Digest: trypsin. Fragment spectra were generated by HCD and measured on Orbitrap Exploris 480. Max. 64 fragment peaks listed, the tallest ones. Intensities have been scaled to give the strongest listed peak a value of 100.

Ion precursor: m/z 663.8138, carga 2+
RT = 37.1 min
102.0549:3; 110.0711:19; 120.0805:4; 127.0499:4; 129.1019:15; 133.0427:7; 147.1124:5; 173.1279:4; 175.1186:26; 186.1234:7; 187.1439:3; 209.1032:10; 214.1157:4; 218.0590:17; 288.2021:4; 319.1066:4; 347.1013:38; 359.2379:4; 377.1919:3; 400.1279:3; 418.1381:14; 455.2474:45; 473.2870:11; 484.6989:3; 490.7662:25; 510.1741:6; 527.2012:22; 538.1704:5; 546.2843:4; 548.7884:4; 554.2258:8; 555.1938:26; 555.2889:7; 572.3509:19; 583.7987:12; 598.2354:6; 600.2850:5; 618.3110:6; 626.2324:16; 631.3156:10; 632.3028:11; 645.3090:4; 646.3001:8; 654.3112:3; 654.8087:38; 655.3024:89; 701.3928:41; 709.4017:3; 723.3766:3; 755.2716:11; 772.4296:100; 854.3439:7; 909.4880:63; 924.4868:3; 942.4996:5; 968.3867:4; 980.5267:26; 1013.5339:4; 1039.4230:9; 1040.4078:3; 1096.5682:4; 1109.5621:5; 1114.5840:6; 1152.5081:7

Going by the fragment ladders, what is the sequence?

From precursor m/z 663.8138 and charge 2+, the neutral mass comes to 1325.613 Da.

Beginning at water plus a proton (19.018), read the y ions from the C-terminus:
y1 175.1186: +156.1008 = R
y2 288.2021: +113.0835 = L/I
y3 359.2379: +71.0358 = A
y4 473.2870: +114.0491 = N
y5 572.3509: +99.0639 = V
y6 701.3928: +129.0419 = E
y7 772.4296: +71.0368 = A
y8 909.4880: +137.0584 = H
y9 980.5267: +71.0387 = A
y10 1109.5621: +129.0354 = E
MH+ - last y ion: 217.06 = a gap (could be C(+57.02) + G, in either order)

b series, N-terminal end first, starting from the mass of a proton (1.007):
b2 218.0590: +217.0517 = a gap (could be C(+57.02) + G, in either order)
b3 347.1013: +129.0423 = E
b4 418.1381: +71.0368 = A
b5 555.1938: +137.0557 = H
b6 626.2324: +71.0386 = A
b7 755.2716: +129.0392 = E
b8 854.3439: +99.0723 = V
b9 968.3867: +114.0428 = N
b10 1039.4230: +71.0363 = A
b11 1152.5081: +113.0851 = L/I
MH+ - H2O - last b ion: 156.10 = R

So far the sequence reads [217.0517 Da]EAHAEVNALR, with masses in place of the unread parts. Mass does not tell L from I, so L stands for either.

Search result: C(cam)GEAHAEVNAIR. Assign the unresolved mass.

Gap 217.0517 -> C(cam)G (217.052)
The whole peptide comes to 1325.615 Da, against 1325.613 measured.

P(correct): 99%
What each peak is: 102.0549 (E immonium), 110.0711 (H immonium), 133.0427 (a(1)), 175.1186 (y(1)), 209.1032 (internal AH), 218.0590 (b(2)), 288.2021 (y(2)), 319.1066 (a(3)), 347.1013 (b(3)), 359.2379 (y(3)), 400.1279 (b(4)-H2O), 418.1381 (b(4)), 455.2474 (y(8)++), 473.2870 (y(4)), 484.6989 (b(9)++), 490.7662 (y(9)++), 527.2012 (a(5)), 546.2843 (y(10)-H2O++), 555.1938 (b(5)), 555.2889 (y(10)++), 572.3509 (y(5)), 583.7987 (y(11)++), 598.2354 (a(6)), 626.2324 (b(6)), 654.8087 (parent-H2O++), 655.3024 (parent-NH3++), 701.3928 (y(6)), 755.2716 (b(7)), 772.4296 (y(7)), 854.3439 (b(8)), 909.4880 (y(8)), 968.3867 (b(9)), 980.5267 (y(9)), 1039.4230 (b(10)), 1109.5621 (y(10)), 1152.5081 (b(11))